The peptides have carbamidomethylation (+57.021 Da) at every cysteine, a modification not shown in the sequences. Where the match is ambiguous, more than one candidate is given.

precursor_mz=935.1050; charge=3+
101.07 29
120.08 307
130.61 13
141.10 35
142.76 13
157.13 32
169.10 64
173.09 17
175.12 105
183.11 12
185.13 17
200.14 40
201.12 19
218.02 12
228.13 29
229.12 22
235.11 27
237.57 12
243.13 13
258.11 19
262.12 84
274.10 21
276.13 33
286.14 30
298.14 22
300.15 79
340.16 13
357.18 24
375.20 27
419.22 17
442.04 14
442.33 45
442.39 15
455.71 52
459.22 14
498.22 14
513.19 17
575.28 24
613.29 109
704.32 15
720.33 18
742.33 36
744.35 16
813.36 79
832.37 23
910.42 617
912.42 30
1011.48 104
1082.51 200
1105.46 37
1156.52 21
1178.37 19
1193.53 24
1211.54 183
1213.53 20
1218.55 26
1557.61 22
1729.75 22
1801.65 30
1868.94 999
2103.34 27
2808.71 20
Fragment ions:
y1 +R	175.12
y5	613.29
y6 +E	742.33
y7 +A	813.36
y8 +P	910.42
y8^2	455.71
y9 +T	1011.48
y10 +A	1082.51
y11 +E	1211.54
b2 +LA	185.13
b3 +D	300.15
b5 +FQ	575.28
b6 +E	704.32
b7 +Q	832.37
b10 +TGD	1105.46
b11 +L	1218.55
y5-H2O^2	298.14
y11-H2O	1193.53
a2	157.13
internal-PA-CO	141.10
internal-PA	169.10
internal-AT	173.09
internal-NL-CO	200.14
internal-DL-CO	201.12
internal-NL	228.13
internal-DL	229.12
internal-LE	243.13
internal-QE	258.11
internal-FN	262.12
internal-TGD	274.10
internal-FQ	276.13
internal-GDL	286.14
internal-NLE	357.18
immonium Q	101.07
immonium F	120.08
Likeliest peptide: LADFQEQTGDLFNLEATPAESTSYR (confidence 99%)
Mods: none; Molecular formula: C122H183N31O45; Monoisotopic mass: 2802.2984 Da; Neutral mass: 2802.293 Da; Residues the ladder does not order: L1-A2, F4-Q5, T8-D10, F12-L14, S21-Y24

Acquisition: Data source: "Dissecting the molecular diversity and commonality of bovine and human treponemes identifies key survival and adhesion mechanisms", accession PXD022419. Conditions of this sample: material: cell pellet. Proteolysis: trypsin. The mass spectrometer used for acquisition was Q Exactive.